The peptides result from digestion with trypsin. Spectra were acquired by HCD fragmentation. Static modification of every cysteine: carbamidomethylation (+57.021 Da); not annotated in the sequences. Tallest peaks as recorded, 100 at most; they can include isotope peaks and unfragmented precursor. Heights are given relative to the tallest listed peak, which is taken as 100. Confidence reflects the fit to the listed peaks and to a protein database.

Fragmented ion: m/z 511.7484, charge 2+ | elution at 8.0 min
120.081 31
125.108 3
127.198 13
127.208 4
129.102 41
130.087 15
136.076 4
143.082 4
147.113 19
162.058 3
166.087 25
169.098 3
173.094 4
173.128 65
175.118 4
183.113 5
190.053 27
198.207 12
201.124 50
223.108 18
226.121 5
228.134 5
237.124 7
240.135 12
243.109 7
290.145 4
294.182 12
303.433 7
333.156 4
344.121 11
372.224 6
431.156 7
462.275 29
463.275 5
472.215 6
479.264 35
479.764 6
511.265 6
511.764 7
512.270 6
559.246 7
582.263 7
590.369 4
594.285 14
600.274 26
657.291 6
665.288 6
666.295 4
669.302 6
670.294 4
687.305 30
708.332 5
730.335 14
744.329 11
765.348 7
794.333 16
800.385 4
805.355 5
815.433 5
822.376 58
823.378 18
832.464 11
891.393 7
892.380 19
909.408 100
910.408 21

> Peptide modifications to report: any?
No, none.

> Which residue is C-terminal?
Phenylalanine (F).

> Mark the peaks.
y(1) +F 166.087; y(2) +G 223.108; y(4) +KQ 479.264; y(5) +D 594.285; y(6) +N 708.332; y(7) +G 765.348; y(8) +G 822.376; y(9) +S 909.408; b(2) +IS 201.124; b(8) 800.385; y(3)-H2O 333.156; y(8)-NH3 805.355; y(9)-H2O 891.393; y(9)-NH3 892.380; b(2)-H2O 183.113; b(3)-H2O 240.135; a(2) 173.128; int. GGND 344.121; imm(F) 120.081; y(8) iso1 823.378; y(9) iso1 910.408

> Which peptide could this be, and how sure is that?
1. ISGGNDKQGF: high